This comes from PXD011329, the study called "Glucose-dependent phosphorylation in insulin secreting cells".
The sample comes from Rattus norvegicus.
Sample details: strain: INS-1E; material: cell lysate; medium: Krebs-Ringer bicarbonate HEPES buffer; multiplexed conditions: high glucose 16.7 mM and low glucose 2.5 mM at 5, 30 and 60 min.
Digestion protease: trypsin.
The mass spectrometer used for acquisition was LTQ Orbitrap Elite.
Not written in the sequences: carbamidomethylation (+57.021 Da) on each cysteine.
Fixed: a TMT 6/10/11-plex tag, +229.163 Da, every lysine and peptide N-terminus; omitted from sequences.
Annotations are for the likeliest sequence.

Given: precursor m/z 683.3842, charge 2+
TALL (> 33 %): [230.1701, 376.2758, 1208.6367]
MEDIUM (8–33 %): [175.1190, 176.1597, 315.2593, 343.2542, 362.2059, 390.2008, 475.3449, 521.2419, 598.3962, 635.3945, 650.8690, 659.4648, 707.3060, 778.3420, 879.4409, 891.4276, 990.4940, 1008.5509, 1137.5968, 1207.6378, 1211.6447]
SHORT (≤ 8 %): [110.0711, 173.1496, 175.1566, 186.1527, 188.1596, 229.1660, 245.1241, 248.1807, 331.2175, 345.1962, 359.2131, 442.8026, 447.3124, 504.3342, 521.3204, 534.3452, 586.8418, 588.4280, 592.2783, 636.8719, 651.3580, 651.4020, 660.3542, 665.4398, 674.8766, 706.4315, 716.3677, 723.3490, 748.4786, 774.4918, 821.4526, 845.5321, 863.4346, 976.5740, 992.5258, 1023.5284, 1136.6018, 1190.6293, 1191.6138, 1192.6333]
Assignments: 376.2758 -> y_1 +K | 475.3449 -> y_2 +V | 588.4280 -> y_3 +L | 659.4648 -> y_4 +A | 774.4918 -> y_5 +D | 845.5321 -> y_6 +A | 976.5740 -> y_7 +M | 390.2008 -> b_1 +C | 521.2419 -> b_2 +M | 592.2783 -> b_3 +A | 707.3060 -> b_4 +D | 778.3420 -> b_5 +A | 891.4276 -> b_6 +L | 990.4940 -> b_7 +V | 362.2059 -> a_1 | 863.4346 -> a_6 | 674.8766 -> p-NH3²⁺ | 230.1701 -> cleaved tag
Call: CMADALVK
Assignment confidence: 99%
Modifications: only the fixed ones; Molecular formula: C53[13C]8H106N12[15N]2O16S2; Calculated monoisotopic mass: 1364.7562 Da; Precursor mass error: -1.7 ppm; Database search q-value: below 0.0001; From protein: MICOS complex subunit Mic10 (Micos10, B2RYW8); Residues: 13-20; Measured neutral mass: 1364.754 Da; Order taken from the database: none